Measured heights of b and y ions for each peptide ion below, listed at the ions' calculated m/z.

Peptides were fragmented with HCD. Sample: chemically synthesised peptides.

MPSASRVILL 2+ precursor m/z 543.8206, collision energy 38
132.102; 9 [y1+]
229.101; 4 [b2+]
245.186; 11 [y2+]
315.655; 3 [b6++]
316.133; 4 [b3+]
365.189; 3 [b7++]
478.300; 7 [y9++]
613.440; 2 [y5+]
630.303; 6 [b6+]
700.472; 14 [y6+]
729.371; 7 [b7+]
771.509; 28 [y7+]
858.541; 100 [y8+]
955.594; 62 [y9+]

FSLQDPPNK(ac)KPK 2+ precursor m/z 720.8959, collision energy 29
147.113; 2 [y1+]
235.108; 9 [b2+]
244.166; 10 [y2+]
348.192; 2 [b3+]
372.261; 3 [y3+]
425.761; 24 [y7++]
476.250; 4 [b4+]
547.304; 4 [y9++]
591.277; 16 [b5+]
603.846; 7 [y10++]
647.362; 6 [y11++]
656.409; 2 [y5+]
753.462; 7 [y6+]
850.515; 100 [y7+]
965.541; 13 [y8+]
1069.531; 2 [b9+]
1093.600; 4 [y9+]

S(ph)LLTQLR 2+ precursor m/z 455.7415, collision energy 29
175.119; 8 [y1+]
281.090; 4 [b2+]
288.203; 5 [y2+]
315.700; 5 [y5++]
394.174; 3 [b3+]
416.262; 12 [y3+]
517.309; 100 [y4+]
630.393; 60 [y5+]
743.477; 8 [y6+]

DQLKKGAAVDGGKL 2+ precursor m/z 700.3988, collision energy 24
374.240; 25 [y4+]
634.852; 100 [b13++]
642.885; 50 [y13++]
1026.558; 25 [b10+]

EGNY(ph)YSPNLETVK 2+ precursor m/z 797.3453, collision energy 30
147.113; 18 [y1+]
246.181; 3 [y2+]
301.114; 5 [b3+]
347.229; 14 [y3+]
476.271; 15 [y4+]
544.144; 13 [b4+]
589.356; 6 [y5+]
703.398; 5 [y6+]
704.313; 4 [y11++]
800.451; 100 [y7+]
887.483; 87 [y8+]
1050.547; 56 [y9+]
1293.576; 5 [y10+]

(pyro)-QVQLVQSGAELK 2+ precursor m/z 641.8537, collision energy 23
147.113; 8 [y1+]
211.108; 4 [b2+]
260.197; 8 [y2+]
339.166; 86 [b3+]
389.239; 4 [y3+]
416.232; 2 [y8++]
452.250; 86 [b4+]
460.277; 4 [y4+]
472.774; 2 [y9++]
517.298; 11 [y5+]
536.803; 9 [y10++]
551.319; 42 [b5+]
604.330; 36 [y6+]
679.377; 2 [b6+]
732.389; 100 [y7+]
766.409; 5 [b7+]
831.457; 53 [y8+]
894.468; 1 [b9+]
944.541; 18 [y9+]

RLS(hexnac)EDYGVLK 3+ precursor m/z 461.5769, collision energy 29
147.113; 89 [y1+]
260.197; 100 [y2+]
416.287; 11 [y4+]
579.350; 60 [y5+]